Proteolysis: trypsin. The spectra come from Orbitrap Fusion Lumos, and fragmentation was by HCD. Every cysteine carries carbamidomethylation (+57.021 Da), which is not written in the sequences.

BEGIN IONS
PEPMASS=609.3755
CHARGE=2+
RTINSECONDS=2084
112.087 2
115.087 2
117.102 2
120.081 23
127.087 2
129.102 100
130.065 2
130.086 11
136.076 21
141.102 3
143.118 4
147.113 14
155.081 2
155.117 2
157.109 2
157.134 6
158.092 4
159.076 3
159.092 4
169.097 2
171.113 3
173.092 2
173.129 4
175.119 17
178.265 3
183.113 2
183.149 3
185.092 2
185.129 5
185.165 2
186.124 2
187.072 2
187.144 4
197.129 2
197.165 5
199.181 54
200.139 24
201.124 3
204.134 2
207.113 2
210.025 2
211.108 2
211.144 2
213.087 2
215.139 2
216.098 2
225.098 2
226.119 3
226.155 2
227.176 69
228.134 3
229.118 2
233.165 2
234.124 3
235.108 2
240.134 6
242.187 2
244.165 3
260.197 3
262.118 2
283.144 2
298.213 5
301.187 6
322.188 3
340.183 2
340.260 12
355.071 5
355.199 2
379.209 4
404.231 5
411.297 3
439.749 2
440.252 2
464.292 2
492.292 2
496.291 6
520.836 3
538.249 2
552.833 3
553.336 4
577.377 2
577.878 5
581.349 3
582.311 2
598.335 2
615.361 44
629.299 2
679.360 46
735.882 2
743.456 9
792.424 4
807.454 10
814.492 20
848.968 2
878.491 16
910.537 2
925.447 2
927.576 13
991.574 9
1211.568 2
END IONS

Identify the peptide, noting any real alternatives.
1) ILIAKPIM(ox)FR: secure, 99%

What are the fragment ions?
immonium R-NH3 112.09; immonium F 120.08; y1-H2O 157.11; y1-NH3 158.09; y1 175.12; a2 199.18; b2 227.18; int. LIA 298.21; y2 322.19; y5^2 340.18; b3 340.26; y6^2 404.23; b4 411.30; y7^2 439.75; y8-CH4SO^2 464.29; y8^2 496.29; y9-CH4SO^2 520.84; y9^2 552.83; prec-CH4SO^2 577.38; y4 582.31; y5-CH4SO 615.36; y5 679.36; y6-CH4SO 743.46; y6 807.45; y7-CH4SO 814.49; y7 878.49; y8-CH4SO 927.58; y8 991.57

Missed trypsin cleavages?
The peptide contains none.

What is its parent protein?
Ras GTPase-activating protein-binding protein 2 (G3BP2, Q9UN86), residues 388 to 397.

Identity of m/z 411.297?
The ion observed at m/z 411.297 is b4. It represents the first 4 residues (ILIA), charge 1+.